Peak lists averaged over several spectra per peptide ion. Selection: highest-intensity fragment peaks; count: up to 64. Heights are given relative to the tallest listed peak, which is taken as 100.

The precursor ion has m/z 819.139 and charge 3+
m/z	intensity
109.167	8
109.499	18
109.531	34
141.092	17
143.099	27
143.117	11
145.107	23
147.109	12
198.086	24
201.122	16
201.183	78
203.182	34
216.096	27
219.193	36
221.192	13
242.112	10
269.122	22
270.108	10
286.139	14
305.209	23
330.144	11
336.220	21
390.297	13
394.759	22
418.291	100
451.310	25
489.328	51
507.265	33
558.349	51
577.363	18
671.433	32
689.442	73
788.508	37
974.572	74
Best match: [iTRAQ8plex]-IASLVADIFANTAVAENK[iTRAQ8plex]
Certainty: 90%
Modified residues: an iTRAQ 8-plex tag on the N-terminus and an iTRAQ 8-plex tag on K18; Formula: C96[13C]14H183N27[15N]2O33; Monoisotopic mass: 2454.3943 Da; Explained intensity: 55%; From protein: Protein PLASTID TRANSCRIPTIONALLY ACTIVE 16, chloroplastic (PTAC16, Q9STF2); Position in protein: 301-318
Annotation: y1 +K[iTRAQ8plex] (451.310) | b1 +[iTRAQ8plex]-I (418.291) | b2 +A (489.328) | b4 +SL (689.442) | b5 +V (788.508) | b7 +AD (974.572) | b3-H2O (558.349) | b4-H2O (671.433) | a1 (390.297) | NT-H2O internal (198.086) | SL internal (201.122) | NT internal (216.096) | VAD internal (286.139) | cleaved tag (305.209)

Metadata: Sample organism: Arabidopsis thaliana. MS/MS fragmentation: HCD.